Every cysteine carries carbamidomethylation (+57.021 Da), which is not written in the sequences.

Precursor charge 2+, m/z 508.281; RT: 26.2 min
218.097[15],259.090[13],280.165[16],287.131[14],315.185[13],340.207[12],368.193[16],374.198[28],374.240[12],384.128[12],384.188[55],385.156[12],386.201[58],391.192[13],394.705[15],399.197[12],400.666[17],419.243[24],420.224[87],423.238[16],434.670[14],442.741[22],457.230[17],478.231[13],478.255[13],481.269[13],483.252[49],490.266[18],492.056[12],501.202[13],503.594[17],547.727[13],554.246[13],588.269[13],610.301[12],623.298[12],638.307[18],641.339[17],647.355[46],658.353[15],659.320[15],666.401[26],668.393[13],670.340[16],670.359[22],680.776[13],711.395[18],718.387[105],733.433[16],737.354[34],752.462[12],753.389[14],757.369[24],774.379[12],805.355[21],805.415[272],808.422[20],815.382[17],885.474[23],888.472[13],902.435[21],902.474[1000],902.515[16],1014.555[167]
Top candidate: IPSAQVWSK (0.99)
PTMs: none | Elemental formula: C47H74N12O13 | Calculated mass: 1014.5498 Da | Bond coverage: 5 of 8 | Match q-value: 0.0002 | Taxon: Caulobacter vibrioides | Measured neutral mass: 1014.547 Da
Peak identities: b3-H2O+ (280.165), int(PSAQ) (384.188), int(SAQV) (386.201), y7-NH3++ (394.705), y3+ (420.224), y8-H2O++ (442.741), y5+ (647.355), y6+ (718.387), y7+ (805.415), y8+ (902.474)

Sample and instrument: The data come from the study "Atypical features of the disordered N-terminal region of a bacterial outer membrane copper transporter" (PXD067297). Organism of origin: Caulobacter vibrioides NA1000. Sample conditions: strain: NA1000; medium: PYE. Protease for the digest: trypsin. Which instrument? timsTOF Pro.